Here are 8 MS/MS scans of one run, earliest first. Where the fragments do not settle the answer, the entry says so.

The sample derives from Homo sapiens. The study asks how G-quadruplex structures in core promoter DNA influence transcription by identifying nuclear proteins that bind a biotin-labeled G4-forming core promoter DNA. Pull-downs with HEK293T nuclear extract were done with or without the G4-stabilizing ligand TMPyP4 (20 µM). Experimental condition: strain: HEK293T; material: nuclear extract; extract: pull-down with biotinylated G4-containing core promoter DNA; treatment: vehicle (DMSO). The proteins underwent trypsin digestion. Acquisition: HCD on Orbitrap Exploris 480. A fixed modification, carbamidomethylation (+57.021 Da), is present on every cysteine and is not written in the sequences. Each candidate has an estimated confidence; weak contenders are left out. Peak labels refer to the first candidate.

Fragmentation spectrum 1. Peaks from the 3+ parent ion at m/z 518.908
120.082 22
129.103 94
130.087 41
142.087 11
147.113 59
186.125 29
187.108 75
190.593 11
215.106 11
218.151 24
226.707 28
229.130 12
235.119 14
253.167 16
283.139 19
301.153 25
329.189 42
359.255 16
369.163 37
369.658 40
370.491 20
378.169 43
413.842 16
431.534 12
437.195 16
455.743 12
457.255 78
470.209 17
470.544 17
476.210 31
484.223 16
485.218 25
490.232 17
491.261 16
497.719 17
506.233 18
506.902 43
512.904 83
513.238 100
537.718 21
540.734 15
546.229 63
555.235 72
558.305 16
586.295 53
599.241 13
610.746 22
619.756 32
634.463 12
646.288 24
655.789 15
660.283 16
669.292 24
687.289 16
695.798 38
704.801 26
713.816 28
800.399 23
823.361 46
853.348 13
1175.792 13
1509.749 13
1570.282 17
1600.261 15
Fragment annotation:
129.103	y1-H2O
130.087	y1-NH3
147.113	y1
186.125	int KG
187.108	int VD-CO
215.106	int VD
218.151	y2
229.130	b4++
301.153	int KGD
369.163	y7-H2O++
369.658	y7-NH3++
378.169	y7++
457.255	b4
476.210	y9-H2O++
485.218	y9++
512.904	precursor-H2O+++
513.238	precursor-NH3+++
540.734	y10-H2O++
546.229	b10-H2O++
555.235	b10++
558.305	a5
586.295	b5
599.241	y5
610.746	b11-H2O++
619.756	b11++
660.283	b12-H2O++
669.292	b12++
695.798	b13-H2O++
704.801	b13++
800.399	b7
Peptide: RKGDEVDGVDEVAK with a calcium ion in place of two protons (+37.947 Da) (unlocalised)
Confidence: 0.90
Taxon: Homo sapiens
Observed mass: 1553.702 Da

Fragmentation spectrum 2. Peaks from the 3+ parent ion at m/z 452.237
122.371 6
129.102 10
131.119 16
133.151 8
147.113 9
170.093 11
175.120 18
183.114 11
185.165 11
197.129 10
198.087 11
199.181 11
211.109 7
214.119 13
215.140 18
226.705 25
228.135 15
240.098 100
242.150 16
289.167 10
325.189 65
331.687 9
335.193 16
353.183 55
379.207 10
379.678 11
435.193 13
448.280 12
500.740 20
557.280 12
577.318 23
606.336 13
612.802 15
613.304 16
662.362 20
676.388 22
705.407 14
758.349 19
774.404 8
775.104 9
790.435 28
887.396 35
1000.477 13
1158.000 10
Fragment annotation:
175.120	y1
242.150	b2
289.167	y2
379.678	y6++
435.193	y7-H2O++
500.740	y8++
557.280	y9++
612.802	y10-NH3++
613.304	y10-NH3++ M+1
758.349	y6
887.396	y7
1000.477	y8
Peptide: LQLLED[-18.0106]DKENR
Confidence: 0.35
Runners-up: LQLLEDD[-18.0106]KENR - 0.35; LQLLEDDKE[-18.0106]NR - 0.20
Localization is not certain.
Taxon: Homo sapiens
Observed mass: 1353.689 Da

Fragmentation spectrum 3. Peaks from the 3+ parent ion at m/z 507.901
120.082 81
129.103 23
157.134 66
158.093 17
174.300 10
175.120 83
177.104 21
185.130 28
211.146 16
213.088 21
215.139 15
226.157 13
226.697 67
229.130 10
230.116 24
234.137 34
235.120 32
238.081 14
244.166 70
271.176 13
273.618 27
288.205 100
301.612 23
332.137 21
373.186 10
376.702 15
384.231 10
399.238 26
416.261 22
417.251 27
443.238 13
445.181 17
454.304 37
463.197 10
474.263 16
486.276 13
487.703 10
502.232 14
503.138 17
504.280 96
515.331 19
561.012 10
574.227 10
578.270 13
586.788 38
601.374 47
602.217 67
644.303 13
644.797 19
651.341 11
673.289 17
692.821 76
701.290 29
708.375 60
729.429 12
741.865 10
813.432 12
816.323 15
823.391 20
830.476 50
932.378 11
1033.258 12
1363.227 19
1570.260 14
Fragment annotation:
120.082	immonium F
158.093	y1-NH3
175.120	y1
213.088	int PD
235.120	b2
271.176	y2-NH3
288.205	y2
332.137	b3-H2O
399.238	y3-H2O
417.251	y3
486.276	y4-H2O
502.232	precursor-NH3+++
504.280	y4
578.270	y10-NH3++
586.788	y10++
644.303	y11++
651.341	y5
692.821	y12++
708.375	y6
823.391	y7
Peptide: HPDVEVDGFSELR and a sodium ion in place of a proton (+21.982 Da), position not fixed by the fragments
Confidence: 0.90
Taxon: Homo sapiens
Observed mass: 1520.681 Da

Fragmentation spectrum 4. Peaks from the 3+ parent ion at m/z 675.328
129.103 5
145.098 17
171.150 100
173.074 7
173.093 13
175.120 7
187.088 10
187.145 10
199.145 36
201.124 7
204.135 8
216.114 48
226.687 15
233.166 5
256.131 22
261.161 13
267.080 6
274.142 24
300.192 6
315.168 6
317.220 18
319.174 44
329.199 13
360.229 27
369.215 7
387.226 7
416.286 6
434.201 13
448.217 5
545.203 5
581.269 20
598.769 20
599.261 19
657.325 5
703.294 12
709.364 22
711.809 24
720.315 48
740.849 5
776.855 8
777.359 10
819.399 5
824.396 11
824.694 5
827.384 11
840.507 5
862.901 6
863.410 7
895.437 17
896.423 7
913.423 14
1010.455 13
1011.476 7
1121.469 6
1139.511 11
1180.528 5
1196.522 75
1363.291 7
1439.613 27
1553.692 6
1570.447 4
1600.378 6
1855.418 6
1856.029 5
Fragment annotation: none
Peptide: no reliable match
Observed mass: 2022.962 Da

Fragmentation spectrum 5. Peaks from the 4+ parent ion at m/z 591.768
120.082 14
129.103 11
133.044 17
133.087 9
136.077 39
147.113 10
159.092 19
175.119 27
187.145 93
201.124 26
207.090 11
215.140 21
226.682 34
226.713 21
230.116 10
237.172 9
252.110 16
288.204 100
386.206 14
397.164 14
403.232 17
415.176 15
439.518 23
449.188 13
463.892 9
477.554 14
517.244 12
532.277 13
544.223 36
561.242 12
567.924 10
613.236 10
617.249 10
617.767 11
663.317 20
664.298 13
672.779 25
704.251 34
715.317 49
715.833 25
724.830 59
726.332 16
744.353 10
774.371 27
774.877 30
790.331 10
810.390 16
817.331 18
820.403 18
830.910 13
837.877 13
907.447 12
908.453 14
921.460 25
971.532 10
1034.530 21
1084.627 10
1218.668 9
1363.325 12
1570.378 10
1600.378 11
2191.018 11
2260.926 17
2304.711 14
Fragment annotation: none
Peptide: no confident match
Observed mass: 2363.043 Da

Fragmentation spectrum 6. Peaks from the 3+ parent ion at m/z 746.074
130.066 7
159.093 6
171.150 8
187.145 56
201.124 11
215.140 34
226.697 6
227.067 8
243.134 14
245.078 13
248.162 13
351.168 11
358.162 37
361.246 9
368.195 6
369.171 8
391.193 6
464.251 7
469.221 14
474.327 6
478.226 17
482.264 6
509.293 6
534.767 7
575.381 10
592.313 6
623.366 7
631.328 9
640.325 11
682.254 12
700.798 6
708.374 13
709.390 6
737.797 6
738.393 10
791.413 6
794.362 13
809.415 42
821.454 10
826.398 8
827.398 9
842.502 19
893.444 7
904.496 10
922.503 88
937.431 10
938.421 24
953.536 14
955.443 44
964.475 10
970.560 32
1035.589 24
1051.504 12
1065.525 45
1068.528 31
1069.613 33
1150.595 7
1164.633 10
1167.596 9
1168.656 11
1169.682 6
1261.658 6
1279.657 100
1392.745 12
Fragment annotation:
159.093	immonium W
248.162	y2
361.246	y3
469.221	b7-H2O++
474.327	y4
478.226	b7++
534.767	b8++
575.381	y5
640.325	b5
826.398	b6
842.502	y8
937.431	b7-H2O
938.421	b7-NH3
953.536	y9-NH3
955.443	b7
970.560	y9
1051.504	b8-NH3
1068.528	b8
1069.613	y10
1167.596	b9
Peptide: QLNHFWEIVVQD[-18.0106]GITLITK
Confidence: 0.75
Runners-up: QLNHFWEIVVQDGIT[-18.0106]LITK - 0.10
Localization is not certain.
Taxon: Homo sapiens
Observed mass: 2235.200 Da

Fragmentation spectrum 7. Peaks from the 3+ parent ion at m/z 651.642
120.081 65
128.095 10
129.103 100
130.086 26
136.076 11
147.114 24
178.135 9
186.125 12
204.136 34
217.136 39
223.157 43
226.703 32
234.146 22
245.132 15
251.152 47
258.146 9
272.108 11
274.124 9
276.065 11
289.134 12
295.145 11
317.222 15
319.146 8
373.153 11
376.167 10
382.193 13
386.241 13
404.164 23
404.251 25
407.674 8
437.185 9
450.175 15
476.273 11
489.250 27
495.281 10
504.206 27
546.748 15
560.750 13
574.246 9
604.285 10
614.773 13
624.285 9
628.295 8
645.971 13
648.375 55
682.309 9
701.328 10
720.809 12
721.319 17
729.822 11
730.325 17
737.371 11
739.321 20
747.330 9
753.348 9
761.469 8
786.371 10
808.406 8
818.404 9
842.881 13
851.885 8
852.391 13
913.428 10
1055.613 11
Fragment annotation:
120.081	immonium F
129.103	y1-H2O
130.086	y1-NH3
147.114	y1
223.157	a2
234.146	y2
251.152	b2
382.193	b3
476.273	y4
495.281	b4
504.206	b8++
560.750	b9++
614.773	y10-H2O++
645.971	precursor-NH3+++
720.809	y12-H2O++
721.319	y12-NH3++
729.822	y12++
730.325	b12-H2O++
739.321	b12++
786.371	y13++
842.881	y14-H2O++
851.885	y14++
852.391	y14++ M+1
Peptide: HLMLPDFDLLEDIESK with a potassium ion in place of a proton (+37.956 Da); the site is not settled
Confidence: 0.90
Taxon: Homo sapiens
Observed mass: 1951.904 Da

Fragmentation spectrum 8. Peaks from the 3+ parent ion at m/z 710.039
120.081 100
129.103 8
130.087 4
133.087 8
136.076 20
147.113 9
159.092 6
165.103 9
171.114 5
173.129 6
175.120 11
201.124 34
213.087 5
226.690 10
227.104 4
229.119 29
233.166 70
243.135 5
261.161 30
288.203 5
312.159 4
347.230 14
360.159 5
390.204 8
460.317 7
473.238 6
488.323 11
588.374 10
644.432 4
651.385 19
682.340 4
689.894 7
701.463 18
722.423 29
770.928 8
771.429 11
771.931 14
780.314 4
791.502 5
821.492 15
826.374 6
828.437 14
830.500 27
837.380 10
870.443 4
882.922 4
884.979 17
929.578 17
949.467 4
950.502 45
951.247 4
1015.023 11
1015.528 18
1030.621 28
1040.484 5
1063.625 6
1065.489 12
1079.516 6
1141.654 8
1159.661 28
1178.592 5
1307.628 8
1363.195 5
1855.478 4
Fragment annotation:
136.076	immonium Y
175.120	y1
201.124	a2
229.119	b2
288.203	y2
360.159	b3
473.238	b4
488.323	y4
651.385	y5
722.423	y6
770.928	y13++
771.429	y13++ M+1
771.931	y13++ M+2
821.492	y7
828.437	y14++
884.979	y15++
950.502	y16++
1015.023	y17++
1015.528	y17++ M+1
1063.625	y9
1065.489	b9
1178.592	b10
1307.628	b11
Peptide: VEMLDNLLDIEVAYSLLR with a sodium ion in place of a proton (+21.982 Da); the site is not settled
Confidence: 0.90
Taxon: Homo sapiens
Observed mass: 2127.095 Da